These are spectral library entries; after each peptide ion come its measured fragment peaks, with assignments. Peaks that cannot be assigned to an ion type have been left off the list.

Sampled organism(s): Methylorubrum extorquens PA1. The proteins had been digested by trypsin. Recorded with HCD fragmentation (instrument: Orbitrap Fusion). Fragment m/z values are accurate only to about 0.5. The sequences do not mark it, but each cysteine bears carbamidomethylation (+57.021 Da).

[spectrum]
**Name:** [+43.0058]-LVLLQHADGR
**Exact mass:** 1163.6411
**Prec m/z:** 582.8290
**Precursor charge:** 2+
129.2  23 (a1)
157.1  47 (b1)
232.2  79 (y2)
256.2  100 (b2)
278.3  8 (y5^2)
369.1  61 (b3)
398.7  41 (y7^2)
418.1  23 (y4)
455.3  73 (y8^2)
482.3  15 (b4)
504.8  52 (y9^2)
555.3  73 (y5)
556.3  23 (y5+i)
665.3  19 (y6-H2O)
666.3  24 (y6-NH3)
683.4  68 (y6)
684.3  22 (y6+i)
796.5  64 (y7)
797.4  23 (y7+i)
909.6  58 (y8)
933.6  18 (b8)
1008.6  9 (y9)
Probability correct: 90%